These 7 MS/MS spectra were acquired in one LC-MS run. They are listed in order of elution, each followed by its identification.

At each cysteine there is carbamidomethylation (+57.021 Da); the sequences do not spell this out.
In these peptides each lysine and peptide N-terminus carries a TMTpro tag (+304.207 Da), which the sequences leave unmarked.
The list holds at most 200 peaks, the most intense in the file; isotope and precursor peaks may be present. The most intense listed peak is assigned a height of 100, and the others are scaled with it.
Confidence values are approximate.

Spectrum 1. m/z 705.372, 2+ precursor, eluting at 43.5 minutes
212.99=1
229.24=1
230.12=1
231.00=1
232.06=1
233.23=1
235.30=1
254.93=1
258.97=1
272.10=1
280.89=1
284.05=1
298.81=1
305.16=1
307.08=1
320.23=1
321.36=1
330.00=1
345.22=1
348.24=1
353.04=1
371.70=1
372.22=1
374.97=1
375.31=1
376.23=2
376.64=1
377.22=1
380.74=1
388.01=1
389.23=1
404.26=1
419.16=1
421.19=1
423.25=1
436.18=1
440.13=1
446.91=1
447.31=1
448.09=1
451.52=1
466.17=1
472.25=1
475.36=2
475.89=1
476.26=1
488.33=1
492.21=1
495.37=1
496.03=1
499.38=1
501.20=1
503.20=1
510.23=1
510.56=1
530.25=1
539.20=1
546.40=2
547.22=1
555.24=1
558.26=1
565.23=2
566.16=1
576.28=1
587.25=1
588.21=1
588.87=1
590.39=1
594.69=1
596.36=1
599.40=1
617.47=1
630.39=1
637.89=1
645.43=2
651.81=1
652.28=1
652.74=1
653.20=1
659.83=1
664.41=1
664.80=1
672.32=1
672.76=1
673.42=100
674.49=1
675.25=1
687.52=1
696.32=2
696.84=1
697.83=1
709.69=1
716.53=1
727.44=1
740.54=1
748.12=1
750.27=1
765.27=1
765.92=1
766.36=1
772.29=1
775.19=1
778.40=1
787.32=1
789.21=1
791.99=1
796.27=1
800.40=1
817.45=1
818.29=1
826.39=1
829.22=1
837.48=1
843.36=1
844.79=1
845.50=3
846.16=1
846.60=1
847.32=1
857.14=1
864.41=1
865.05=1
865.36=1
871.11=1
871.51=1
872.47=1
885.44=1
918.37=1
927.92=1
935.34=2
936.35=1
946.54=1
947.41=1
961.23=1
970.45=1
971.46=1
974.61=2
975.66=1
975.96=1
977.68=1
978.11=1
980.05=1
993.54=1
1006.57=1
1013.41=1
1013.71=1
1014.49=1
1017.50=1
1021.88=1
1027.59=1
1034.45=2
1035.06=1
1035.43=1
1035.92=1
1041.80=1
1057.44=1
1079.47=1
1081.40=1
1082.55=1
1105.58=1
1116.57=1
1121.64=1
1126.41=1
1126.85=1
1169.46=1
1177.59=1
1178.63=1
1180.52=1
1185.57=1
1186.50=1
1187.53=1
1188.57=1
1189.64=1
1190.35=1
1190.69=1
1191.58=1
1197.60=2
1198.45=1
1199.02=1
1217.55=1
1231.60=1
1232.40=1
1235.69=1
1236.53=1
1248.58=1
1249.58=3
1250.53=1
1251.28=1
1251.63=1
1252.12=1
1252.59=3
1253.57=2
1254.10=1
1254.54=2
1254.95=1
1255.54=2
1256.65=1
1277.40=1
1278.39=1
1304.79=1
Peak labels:
- y8, 935.34
- y9, 1034.45
- b1, 376.23
- b2, 475.36
- b6, 845.50
- b7, 974.61
- y8 13C, 936.35
- b7 13C, 975.66
Proposed peptide: AVAVAEEM(ox)NR - 0.90
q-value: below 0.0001
Order not shown by the fragments: A3-E6, M8-R10

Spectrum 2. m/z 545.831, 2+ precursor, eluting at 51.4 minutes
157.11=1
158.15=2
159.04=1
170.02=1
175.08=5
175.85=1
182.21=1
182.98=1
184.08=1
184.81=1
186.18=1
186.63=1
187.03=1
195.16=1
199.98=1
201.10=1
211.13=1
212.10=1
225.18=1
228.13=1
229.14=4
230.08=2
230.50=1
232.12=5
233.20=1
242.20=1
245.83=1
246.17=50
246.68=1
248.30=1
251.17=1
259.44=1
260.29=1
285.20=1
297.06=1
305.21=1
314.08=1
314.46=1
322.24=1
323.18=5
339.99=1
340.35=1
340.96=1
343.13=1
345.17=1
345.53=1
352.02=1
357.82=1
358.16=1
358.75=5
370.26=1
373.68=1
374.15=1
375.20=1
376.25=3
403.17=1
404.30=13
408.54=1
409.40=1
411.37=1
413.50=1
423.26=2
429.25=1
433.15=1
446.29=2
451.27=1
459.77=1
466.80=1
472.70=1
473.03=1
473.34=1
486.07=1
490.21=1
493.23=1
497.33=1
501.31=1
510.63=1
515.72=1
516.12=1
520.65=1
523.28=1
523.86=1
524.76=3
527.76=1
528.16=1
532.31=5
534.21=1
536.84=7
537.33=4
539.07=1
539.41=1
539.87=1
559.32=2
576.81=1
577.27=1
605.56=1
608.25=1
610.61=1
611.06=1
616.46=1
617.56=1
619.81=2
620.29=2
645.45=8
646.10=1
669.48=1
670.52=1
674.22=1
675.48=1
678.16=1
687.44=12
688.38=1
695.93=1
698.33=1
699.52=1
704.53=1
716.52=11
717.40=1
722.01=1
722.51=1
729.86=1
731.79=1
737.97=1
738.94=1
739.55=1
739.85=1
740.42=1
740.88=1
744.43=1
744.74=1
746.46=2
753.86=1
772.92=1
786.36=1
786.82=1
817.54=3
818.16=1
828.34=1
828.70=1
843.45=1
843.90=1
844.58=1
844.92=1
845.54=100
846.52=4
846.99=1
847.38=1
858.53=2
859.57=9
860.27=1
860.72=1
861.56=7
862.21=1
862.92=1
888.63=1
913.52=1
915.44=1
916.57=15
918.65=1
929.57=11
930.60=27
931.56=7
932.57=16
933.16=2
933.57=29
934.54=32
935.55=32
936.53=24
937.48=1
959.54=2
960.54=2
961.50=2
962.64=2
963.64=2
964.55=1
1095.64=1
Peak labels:
- y1, 175.08
- y2, 246.17
- y4, 446.29
- y6, 687.44
- b1, 404.30
- b2, 532.31
- b3, 645.45
- b4, 716.52
- b5, 845.54
- b6, 916.57
- y2-17, 229.14
- a1, 376.25
- a5, 817.54
- precursor-18^2, 536.84
- y6 13C, 688.38
- b4 13C, 717.40
- b5 13C, 846.52
Proposed peptide: VQLAEAR - 0.99
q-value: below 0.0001
Order not shown by the fragments: none

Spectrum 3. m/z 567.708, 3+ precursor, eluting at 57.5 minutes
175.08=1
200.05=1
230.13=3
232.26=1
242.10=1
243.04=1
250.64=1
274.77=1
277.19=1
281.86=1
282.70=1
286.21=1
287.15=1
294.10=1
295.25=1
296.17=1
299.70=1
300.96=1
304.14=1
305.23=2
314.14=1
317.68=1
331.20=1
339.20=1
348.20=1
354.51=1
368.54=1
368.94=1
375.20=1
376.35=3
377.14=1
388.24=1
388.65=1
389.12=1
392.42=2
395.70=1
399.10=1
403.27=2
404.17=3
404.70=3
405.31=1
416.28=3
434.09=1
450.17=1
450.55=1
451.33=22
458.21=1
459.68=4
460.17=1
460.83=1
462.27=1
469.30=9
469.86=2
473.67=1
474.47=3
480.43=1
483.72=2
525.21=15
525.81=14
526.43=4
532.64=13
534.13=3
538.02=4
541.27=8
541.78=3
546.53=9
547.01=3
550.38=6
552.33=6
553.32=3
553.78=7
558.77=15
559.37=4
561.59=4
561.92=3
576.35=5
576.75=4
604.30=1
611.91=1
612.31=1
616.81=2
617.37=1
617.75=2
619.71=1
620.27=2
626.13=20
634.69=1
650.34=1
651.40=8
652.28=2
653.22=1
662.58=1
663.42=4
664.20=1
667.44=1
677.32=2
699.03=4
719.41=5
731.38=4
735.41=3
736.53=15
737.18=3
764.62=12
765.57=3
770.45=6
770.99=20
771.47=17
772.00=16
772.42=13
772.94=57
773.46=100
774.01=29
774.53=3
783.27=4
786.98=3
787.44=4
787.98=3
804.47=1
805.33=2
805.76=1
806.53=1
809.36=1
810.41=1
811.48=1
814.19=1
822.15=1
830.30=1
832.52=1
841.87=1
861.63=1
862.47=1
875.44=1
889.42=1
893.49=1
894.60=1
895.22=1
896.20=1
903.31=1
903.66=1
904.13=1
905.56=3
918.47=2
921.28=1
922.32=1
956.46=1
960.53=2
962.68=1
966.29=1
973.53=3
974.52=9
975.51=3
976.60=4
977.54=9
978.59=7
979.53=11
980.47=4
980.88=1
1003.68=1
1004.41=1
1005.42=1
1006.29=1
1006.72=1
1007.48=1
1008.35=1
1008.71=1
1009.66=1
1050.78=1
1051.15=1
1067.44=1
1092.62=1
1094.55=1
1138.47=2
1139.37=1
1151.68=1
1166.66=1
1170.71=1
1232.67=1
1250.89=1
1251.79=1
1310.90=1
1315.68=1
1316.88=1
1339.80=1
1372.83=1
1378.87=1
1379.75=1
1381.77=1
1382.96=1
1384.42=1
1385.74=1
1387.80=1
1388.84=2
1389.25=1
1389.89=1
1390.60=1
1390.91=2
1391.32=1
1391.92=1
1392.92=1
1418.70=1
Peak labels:
- y1, 451.33
- y2, 550.38
- y3, 651.40
- y4, 764.62
- y6^2, 663.42
- b1, 376.35
- b3^2, 469.30
- b4^2, 525.81
- b5^2, 576.35
- b6^2, 626.13
- precursor-18^3, 561.92
- y3 13C, 652.28
- y4 13C, 765.57
Proposed peptide: AKELTVK - 0.90
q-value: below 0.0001
Order not shown by the fragments: K2-E3

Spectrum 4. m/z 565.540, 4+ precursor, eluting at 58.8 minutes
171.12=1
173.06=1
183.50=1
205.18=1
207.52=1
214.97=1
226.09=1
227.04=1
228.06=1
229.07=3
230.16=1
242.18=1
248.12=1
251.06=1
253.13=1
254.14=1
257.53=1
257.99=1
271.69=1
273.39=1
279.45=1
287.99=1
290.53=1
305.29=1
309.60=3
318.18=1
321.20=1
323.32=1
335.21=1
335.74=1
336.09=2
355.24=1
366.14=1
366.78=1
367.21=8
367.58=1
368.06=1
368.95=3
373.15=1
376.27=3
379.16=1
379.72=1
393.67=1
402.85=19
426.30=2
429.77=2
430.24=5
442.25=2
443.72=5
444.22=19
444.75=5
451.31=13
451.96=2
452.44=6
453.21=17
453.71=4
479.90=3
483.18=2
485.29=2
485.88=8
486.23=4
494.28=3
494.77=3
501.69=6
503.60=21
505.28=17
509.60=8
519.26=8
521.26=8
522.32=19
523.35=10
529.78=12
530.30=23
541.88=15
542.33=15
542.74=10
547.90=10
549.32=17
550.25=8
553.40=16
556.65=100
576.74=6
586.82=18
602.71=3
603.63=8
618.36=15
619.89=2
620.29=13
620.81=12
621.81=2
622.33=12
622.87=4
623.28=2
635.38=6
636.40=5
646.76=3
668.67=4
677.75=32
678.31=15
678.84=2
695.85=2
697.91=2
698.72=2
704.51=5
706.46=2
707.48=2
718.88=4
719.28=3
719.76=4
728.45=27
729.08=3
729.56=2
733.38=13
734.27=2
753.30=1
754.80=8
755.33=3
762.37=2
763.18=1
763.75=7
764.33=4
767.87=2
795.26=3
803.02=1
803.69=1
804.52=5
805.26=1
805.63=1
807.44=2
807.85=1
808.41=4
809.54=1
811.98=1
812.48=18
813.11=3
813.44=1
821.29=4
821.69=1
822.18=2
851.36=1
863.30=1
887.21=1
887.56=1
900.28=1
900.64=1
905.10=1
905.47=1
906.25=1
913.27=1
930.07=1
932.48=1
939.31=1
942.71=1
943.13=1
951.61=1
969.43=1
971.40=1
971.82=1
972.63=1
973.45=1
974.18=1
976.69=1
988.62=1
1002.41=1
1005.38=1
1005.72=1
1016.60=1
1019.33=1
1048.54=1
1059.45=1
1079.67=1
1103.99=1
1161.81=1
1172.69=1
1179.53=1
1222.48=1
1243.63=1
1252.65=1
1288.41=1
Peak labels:
- y1, 451.31
- y4^2, 426.30
- y5^2, 519.26
- y7^2, 620.29
- y8^2, 677.75
- y9^2, 728.45
- y10^3, 509.60
- y11^2, 821.29
- b1, 376.27
- b2, 505.28
- b3, 618.36
- b4, 733.38
- b5, 804.52
- b5^2, 402.85
- b6^2, 453.21
- b11^2, 762.37
- y10-18^2, 754.80
- y11-18^2, 812.48
- b4 13C, 734.27
Proposed peptide: AEIDATDSDWDREK - 0.99
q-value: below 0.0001
Order not shown by the fragments: S8-D9, R12-E13

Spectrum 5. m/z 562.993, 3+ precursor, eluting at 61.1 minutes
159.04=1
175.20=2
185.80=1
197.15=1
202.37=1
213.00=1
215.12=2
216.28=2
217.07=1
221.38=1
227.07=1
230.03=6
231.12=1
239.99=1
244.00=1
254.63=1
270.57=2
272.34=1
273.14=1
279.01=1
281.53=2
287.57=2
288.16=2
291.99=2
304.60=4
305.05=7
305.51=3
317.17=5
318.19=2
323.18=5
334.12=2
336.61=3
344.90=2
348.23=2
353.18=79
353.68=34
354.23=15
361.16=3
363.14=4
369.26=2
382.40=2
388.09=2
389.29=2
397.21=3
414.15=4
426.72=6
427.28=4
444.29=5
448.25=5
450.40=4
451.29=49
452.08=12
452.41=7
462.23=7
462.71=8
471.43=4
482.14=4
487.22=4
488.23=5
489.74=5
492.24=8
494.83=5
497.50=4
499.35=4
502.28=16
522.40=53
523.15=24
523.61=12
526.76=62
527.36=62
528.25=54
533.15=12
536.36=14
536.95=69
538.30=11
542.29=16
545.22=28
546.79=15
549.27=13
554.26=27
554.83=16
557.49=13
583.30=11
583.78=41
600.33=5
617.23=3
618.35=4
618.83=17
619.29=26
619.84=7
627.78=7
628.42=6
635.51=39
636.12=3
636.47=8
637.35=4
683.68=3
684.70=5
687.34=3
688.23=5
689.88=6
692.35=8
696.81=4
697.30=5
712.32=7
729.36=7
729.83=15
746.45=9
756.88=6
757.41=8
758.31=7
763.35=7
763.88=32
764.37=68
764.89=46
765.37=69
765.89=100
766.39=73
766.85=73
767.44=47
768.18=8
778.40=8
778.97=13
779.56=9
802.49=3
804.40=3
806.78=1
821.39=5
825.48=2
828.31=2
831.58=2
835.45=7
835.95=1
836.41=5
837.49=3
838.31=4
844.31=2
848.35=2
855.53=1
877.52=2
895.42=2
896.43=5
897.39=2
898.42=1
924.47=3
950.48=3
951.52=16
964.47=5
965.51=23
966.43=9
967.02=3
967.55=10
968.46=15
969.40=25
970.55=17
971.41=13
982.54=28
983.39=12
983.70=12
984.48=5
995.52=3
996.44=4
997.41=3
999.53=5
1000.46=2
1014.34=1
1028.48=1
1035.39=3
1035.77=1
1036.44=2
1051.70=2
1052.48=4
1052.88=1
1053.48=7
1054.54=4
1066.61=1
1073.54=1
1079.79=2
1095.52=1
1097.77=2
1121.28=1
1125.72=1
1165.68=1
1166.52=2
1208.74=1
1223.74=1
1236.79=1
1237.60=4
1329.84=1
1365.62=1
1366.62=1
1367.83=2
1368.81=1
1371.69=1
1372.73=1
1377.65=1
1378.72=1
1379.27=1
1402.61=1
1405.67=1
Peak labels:
- y1, 451.29
- y2, 522.40
- y3, 635.51
- y4, 764.37
- y6, 982.54
- y6^2, 492.24
- y7^2, 549.27
- b3^2, 353.18
- b5^2, 462.71
- b6, 1052.48
- b6^2, 526.76
- b7^2, 583.78
- b8^2, 619.29
- y4-18, 746.45
- y6 13C, 983.39
Proposed peptide: REDFAEIAK - 0.99
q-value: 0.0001
Order not shown by the fragments: R1-E2, F4-A5

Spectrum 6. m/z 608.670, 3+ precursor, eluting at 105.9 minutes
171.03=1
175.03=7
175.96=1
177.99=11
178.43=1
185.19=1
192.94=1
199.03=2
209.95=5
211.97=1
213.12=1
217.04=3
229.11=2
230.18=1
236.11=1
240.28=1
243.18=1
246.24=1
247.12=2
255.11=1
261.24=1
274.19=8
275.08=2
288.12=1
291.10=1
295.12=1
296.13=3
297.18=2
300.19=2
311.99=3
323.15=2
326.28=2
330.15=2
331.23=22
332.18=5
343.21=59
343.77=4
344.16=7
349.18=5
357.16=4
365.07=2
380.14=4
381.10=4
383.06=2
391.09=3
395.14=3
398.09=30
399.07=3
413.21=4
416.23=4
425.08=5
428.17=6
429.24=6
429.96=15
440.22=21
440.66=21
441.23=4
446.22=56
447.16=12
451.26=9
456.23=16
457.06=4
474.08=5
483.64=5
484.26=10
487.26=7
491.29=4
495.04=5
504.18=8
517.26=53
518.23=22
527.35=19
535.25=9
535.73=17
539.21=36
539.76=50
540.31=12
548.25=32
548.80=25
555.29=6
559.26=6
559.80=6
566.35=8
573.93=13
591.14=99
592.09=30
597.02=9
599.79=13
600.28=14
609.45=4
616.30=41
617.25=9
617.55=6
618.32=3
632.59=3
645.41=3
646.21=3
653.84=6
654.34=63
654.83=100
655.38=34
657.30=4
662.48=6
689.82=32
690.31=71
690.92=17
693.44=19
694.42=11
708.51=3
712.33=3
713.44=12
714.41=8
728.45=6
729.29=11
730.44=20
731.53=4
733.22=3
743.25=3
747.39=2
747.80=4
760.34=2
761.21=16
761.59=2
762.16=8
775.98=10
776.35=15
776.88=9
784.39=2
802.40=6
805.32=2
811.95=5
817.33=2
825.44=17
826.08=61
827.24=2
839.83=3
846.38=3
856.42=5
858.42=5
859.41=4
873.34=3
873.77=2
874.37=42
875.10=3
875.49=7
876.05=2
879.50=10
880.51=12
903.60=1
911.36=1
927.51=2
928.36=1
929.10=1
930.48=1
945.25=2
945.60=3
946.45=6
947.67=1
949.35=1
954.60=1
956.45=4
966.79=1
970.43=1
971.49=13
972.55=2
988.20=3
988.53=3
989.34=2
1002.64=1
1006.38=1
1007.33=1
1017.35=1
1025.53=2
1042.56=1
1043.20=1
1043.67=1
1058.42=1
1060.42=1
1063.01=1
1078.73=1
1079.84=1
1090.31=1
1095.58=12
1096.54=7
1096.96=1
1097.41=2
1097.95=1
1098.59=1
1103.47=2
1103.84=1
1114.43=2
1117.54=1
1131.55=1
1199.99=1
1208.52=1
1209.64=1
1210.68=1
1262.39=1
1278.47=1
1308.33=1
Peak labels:
- y1, 175.03
- y2, 274.19
- y3, 331.23
- y4, 446.22
- y5, 517.26
- y6, 616.30
- y7, 729.29
- y8, 858.42
- y8^2, 429.96
- y10^2, 566.35
- b4, 693.44
- b5, 879.50
- b5^2, 440.22
- b7, 1095.58
- b7^2, 548.25
- b9^2, 654.83
- b10^2, 690.31
- b12^2, 776.35
- b13^2, 825.44
- b2-18, 491.29
- b7-18^2, 539.21
- y4 13C, 447.16
- y5 13C, 518.23
- y6 13C, 617.25
- b7 13C, 1096.54
Proposed peptide: FGALWSELVADGVR - 0.90
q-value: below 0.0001
Order not shown by the fragments: F1-L4

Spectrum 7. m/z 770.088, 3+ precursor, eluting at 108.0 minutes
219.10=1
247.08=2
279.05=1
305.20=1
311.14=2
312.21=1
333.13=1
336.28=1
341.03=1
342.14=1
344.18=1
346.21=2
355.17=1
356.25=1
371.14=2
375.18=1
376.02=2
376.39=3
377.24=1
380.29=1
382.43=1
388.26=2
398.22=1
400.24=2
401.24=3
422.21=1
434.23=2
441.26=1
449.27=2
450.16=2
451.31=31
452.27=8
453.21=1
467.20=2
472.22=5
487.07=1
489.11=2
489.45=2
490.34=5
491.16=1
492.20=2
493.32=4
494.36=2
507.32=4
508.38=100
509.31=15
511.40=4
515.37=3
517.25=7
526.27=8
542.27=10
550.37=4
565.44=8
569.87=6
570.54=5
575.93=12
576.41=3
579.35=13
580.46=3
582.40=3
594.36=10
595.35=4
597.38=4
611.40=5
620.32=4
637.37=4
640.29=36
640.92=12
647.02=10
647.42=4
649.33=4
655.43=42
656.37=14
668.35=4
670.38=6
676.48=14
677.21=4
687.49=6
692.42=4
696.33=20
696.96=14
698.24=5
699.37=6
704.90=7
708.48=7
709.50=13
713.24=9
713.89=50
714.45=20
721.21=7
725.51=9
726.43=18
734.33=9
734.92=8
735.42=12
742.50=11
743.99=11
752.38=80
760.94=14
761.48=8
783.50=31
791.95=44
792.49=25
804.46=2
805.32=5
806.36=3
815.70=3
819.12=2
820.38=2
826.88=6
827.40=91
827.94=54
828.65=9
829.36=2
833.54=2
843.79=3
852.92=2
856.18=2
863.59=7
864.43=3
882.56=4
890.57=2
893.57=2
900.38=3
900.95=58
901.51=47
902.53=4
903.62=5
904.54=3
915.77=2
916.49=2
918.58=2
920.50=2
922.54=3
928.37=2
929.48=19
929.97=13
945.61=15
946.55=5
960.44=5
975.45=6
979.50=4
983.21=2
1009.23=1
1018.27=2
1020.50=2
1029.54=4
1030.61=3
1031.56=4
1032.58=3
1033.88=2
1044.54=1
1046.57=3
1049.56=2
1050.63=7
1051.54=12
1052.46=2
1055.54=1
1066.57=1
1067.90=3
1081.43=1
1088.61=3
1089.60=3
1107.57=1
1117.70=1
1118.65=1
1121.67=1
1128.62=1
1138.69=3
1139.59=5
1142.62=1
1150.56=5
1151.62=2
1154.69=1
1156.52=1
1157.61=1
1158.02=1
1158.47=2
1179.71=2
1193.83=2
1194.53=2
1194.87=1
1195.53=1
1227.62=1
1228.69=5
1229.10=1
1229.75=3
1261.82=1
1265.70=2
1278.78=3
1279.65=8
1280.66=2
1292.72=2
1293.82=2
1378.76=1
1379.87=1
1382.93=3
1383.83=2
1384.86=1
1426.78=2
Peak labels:
- y1, 451.31
- y2, 508.38
- y3, 655.43
- y4, 726.43
- y5, 783.50
- y6, 882.56
- y7, 1029.54
- b7, 1051.54
- b8, 1150.56
- b8^2, 575.93
- b9, 1279.65
- b9^2, 640.29
- b10^2, 713.89
- b12^2, 791.95
- b13^2, 827.40
- b14^2, 900.95
- b15^2, 929.48
- y2-18, 490.34
- y3-18, 637.37
- y4-18, 708.48
- y4-17, 709.50
- y1 13C, 452.27
- y2-18 13C, 491.16
- y2 13C, 509.31
- y3 13C, 656.37
- b7 13C, 1052.46
- b8 13C, 1151.62
- b9 13C, 1280.66
Proposed peptide: SAVCDTIVEFVGAFGK - 0.99
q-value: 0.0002
Order not shown by the fragments: S1-I7

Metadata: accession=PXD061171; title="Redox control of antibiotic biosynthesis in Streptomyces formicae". The biological material was derived from Streptomyces formicae. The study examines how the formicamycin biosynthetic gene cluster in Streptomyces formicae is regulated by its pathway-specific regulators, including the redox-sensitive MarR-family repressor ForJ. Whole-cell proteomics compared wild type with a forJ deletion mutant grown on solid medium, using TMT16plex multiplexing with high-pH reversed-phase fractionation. Conditions of this sample: material: whole-cell biomass; medium: SFM agar; time: 5 days growth. Proteolysis was carried out with trypsin. MS2 spectra: CID, acquired on Orbitrap Eclipse. Fragment m/z values are accurate only to about 0.5.